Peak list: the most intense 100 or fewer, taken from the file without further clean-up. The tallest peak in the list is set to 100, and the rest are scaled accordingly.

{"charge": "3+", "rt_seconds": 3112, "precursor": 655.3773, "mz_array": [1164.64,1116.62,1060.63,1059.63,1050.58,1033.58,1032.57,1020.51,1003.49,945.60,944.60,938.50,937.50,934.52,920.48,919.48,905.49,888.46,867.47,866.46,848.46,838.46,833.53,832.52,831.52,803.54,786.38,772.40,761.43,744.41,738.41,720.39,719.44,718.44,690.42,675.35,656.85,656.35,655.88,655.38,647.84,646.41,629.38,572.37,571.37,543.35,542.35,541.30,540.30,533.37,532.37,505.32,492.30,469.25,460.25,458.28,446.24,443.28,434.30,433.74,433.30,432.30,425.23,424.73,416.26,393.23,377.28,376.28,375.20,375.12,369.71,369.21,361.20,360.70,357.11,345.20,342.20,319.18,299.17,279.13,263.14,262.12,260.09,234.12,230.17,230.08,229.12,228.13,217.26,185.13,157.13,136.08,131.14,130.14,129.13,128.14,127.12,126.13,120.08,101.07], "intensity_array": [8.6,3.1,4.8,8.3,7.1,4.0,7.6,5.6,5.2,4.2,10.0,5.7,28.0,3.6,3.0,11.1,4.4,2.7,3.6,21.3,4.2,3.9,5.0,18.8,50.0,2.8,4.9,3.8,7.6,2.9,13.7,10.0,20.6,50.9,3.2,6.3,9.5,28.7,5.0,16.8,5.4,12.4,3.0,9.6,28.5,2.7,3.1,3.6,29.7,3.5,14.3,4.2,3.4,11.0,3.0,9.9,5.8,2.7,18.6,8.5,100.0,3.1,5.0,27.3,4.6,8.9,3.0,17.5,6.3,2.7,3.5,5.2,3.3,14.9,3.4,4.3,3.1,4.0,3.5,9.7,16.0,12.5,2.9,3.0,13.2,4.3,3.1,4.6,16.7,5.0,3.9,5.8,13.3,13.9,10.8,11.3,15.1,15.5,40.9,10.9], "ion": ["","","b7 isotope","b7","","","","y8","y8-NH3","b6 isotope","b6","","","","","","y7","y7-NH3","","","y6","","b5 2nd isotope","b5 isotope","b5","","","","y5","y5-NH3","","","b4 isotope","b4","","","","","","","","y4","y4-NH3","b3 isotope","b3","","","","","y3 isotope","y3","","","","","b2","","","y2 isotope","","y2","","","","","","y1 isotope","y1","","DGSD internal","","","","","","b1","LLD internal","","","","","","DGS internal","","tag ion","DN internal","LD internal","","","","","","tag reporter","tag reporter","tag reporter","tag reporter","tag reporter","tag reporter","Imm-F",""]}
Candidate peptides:
* (tmt)-DIIFLLDGSDNVGK(tmt) (prob. 99%)
Mods: a TMT 6/10/11-plex tag on the N-terminus and a TMT 6/10/11-plex tag on K14 | Formula: C83[13C]8H148N18[15N]2O27 | Monoisotopic mass: 1963.1032 Da | Matched intensity: 55% | Precursor neutral mass: 1963.110 Da

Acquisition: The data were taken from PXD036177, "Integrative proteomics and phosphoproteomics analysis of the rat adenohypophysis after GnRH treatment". Sample species: Rattus norvegicus. Conditions of this sample: material: adenohypophysis; multiplexed conditions: negative control and GnRH (gonadorelin) treated. The protease used was trypsin. The spectra come from Q Exactive HF, and fragmentation was by HCD.